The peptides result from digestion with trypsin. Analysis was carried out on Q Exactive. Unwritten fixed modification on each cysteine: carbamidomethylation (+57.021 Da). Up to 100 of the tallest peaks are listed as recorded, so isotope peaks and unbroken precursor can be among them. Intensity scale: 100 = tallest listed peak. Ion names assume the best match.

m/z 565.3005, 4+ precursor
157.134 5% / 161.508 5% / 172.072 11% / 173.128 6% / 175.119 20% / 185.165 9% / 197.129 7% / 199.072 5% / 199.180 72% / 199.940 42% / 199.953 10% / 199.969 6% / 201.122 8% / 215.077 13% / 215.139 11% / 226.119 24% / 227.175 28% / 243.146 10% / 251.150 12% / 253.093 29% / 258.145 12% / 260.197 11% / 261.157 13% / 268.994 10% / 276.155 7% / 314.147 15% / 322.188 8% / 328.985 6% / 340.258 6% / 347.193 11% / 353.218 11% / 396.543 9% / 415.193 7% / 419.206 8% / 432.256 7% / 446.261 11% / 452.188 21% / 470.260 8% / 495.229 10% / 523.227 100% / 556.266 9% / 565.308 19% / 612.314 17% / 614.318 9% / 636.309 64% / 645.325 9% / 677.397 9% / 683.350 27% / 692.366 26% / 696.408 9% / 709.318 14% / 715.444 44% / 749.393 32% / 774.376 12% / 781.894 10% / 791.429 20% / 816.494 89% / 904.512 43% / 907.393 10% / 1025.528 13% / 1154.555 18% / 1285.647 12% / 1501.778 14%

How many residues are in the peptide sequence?
20 residues in total.

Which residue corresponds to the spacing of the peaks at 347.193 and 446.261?
The interval measures 99.068 and matches valine (V), residue mass 99.068.

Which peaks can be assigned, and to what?
523.227 (b5+), 636.309 (b6+), 749.393 (b7+), 253.093 (b2+), 452.188 (b4+), 1025.528 (y9+), 258.145 (y2-H2O+), 347.193 (y3+), 446.261 (y4+), 495.229 (a5+), 781.894 (b14++), 696.408 (y6+), 322.188 (int(AHL)), 276.155 (y2+)

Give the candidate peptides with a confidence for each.
HDAQALINKIEEEAHLVAEK, probability 99%